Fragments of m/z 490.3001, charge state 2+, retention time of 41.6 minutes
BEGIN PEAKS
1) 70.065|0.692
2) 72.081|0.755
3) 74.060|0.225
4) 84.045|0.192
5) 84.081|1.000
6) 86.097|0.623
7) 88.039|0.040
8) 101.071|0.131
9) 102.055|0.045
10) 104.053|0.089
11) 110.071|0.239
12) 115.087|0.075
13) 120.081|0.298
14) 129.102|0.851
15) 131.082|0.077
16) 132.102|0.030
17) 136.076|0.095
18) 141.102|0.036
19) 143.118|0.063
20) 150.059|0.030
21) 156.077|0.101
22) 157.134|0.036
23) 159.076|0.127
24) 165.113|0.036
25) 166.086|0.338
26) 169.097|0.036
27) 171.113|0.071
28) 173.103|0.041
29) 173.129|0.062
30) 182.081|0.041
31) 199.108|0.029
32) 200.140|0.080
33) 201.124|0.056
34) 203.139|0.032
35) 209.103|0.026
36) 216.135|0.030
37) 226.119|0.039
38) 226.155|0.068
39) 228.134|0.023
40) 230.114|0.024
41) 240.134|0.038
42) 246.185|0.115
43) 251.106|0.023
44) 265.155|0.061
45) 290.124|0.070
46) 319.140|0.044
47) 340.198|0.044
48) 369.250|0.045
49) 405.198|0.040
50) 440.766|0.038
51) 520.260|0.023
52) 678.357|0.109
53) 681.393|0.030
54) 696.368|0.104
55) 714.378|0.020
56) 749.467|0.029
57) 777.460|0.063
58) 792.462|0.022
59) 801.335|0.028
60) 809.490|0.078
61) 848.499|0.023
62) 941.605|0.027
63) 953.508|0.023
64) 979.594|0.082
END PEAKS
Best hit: VAKEVLHAL
Match confidence: confident, 99%
PTMs: none | Molecular formula: C45H78N12O12 | Theoretical neutral mass: 978.5862 Da | Precursor error: -0.6 ppm | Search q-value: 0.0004 | Protein: m-AAA protease-interacting protein 1, mitochondrial (MAIP1, Q8WWC4) | Taxon: Homo sapiens | Order taken from the database: E4-L6
Fragment ions:
m/z 132.102: y_1
m/z 203.139: y_2
m/z 340.198: y_3
m/z 681.393: y_6
m/z 809.490: y_7
m/z 440.766: y_8(2+)
m/z 171.113: b_2
m/z 777.460: b_7
m/z 848.499: b_8
m/z 792.462: y_7-NH3
m/z 143.118: a_2
m/z 749.467: a_7
m/z 979.594: precursor
m/z 72.081: Imm-V
m/z 84.045: Imm-E-H2O
m/z 84.081: Imm-K-NH3
m/z 86.097: Imm-L/I
m/z 102.055: Imm-E
m/z 110.071: Imm-H

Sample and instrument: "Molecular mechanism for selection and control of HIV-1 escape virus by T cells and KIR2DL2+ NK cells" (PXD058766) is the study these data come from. Species listed for the study: Homo sapiens and Human immunodeficiency virus 1. Recorded for this sample: strain: CD4.221-C*12:02; material: B lymphoblastoid cells; treatment: HIV-1 NL4-3 PolV472A infection; genotype: virus Pol V472A mutant; time: 3 days post infection; extract: HLA class I peptides (W6/32 immunoprecipitation); fraction: even fraction pool. Keep in mind that nobody digested this sample with a protease before measuring it. The experiment used Q Exactive HF as its mass spectrometer.